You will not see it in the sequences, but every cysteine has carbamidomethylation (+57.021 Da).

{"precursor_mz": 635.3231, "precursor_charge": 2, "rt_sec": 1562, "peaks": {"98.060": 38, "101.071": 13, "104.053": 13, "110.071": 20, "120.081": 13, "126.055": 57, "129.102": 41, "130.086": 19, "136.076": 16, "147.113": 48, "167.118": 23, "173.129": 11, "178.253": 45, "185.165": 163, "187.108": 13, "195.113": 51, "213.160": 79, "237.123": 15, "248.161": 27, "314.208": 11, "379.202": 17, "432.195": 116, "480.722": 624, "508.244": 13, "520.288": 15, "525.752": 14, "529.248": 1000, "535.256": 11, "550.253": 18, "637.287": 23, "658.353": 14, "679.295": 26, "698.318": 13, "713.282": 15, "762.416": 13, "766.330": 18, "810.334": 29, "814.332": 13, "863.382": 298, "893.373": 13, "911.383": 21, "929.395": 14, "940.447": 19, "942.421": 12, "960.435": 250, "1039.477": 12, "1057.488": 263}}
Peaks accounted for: 147.113 y1 +K; 248.161 y2 +T; 379.202 y3 +M; 508.244 y4 +E; 637.287 y5 +E; 766.330 y6 +E; 863.382 y7 +P; 432.195 y7++; 960.435 y8 +P; 480.722 y8++; 1057.488 y9 +P; 529.248 y9++; 213.160 b2 +VL; 129.102 y1-H2O; 130.086 y1-NH3; 942.421 y8-H2O; 1039.477 y9-H2O; 185.165 a2; 167.118 int. PP-CO; 195.113 int. PP; 550.253 int. PPPEE; 679.295 int. PPPEEE; 713.282 int. PPEEEM; 104.053 imm. M
Rank 1: VLPPPEEEMTK [0.99]
PTMs: none; Elemental formula: C56H92N12O19S; Monoisotopic mass: 1268.6322 Da; Share of listed intensity explained: 88%; Cleavages seen: 9 of 10; Observed mass: 1268.632 Da; Cleavage: one end was not made by the enzyme

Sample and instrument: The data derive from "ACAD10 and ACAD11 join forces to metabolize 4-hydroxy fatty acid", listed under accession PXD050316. Derived from Homo sapiens. Recorded for this sample: material: cell lysate affinity pull-down; extract: anti-HA pull-down. Cleaved with trypsin. Spectra were acquired by HCD fragmentation; the instrument was Orbitrap Fusion Lumos.